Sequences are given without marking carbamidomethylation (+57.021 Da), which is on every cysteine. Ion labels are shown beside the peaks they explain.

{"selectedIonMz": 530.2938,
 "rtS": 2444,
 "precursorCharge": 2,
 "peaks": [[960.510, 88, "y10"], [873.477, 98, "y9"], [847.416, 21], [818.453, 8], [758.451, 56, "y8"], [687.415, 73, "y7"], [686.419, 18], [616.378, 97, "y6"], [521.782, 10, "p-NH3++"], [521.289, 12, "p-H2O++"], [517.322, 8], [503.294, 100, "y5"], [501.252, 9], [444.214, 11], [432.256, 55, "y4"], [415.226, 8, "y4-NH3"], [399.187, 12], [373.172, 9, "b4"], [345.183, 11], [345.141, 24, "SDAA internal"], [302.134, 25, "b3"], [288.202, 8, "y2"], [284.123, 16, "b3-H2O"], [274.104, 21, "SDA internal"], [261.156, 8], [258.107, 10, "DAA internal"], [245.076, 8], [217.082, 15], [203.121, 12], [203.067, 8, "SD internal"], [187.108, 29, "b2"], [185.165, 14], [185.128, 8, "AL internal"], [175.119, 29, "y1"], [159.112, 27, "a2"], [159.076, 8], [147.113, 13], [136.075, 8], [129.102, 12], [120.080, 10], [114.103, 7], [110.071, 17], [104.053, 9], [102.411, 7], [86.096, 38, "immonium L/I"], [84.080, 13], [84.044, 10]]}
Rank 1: VSDAALAGSLR [99%]
Matched intensity: 76%; Bond coverage: 9 of 10; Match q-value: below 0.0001

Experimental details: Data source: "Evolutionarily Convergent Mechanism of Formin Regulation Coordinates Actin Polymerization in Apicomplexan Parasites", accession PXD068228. This one is from Toxoplasma gondii ME49. Sample details: strain: ME49; extract: in-gel tryptic digest. Enzyme: trypsin. The peptides were measured on Orbitrap Eclipse.